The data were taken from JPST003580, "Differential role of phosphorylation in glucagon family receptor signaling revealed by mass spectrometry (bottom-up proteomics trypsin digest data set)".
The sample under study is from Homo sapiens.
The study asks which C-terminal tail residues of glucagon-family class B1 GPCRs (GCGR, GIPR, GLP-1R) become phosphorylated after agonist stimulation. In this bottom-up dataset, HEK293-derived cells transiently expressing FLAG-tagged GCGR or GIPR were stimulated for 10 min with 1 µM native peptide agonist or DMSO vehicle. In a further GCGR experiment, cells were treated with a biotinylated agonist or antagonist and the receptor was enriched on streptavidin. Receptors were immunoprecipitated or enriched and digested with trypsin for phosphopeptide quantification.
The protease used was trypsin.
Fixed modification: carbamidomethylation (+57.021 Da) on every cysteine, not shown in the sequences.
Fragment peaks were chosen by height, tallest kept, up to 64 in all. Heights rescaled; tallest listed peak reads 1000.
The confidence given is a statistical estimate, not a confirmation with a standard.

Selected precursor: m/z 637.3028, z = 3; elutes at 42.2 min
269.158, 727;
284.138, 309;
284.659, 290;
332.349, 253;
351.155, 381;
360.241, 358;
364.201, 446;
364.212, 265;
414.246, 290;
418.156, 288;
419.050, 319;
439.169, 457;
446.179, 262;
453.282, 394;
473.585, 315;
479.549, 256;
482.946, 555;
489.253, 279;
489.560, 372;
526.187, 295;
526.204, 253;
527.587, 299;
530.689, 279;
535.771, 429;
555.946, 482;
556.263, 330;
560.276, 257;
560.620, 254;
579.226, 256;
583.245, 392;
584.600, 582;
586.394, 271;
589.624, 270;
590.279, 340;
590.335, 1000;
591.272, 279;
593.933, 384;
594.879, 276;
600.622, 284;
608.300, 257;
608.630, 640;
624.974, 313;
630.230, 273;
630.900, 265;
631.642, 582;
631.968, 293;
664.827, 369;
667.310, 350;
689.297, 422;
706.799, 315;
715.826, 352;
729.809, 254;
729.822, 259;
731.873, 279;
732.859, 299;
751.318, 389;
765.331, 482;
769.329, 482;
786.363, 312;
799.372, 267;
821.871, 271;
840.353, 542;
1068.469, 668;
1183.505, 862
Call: SGVSDHWALDDHHALHL (secure)
Calculated monoisotopic mass: 1908.8867 Da
Precursor mass error: -0.1 ppm
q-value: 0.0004
From protein: Methylcrotonoyl-CoA carboxylase beta chain, mitochondrial (MCCC2, Q9HCC0)
Location: 270-286
Neutral mass: 1908.887 Da
Interpreted peaks: y2 = 269.158; y6²⁺ = 364.201; internal-DHW = 439.169; y4 = 453.282; internal-SDHW = 526.204; y9²⁺ = 535.771; y14³⁺ = 556.263; b6 = 583.245; y5 = 590.335; y12²⁺ = 732.859; b7-H2O = 751.318; b7 = 769.329; b8 = 840.353; b10 = 1068.469; b11 = 1183.505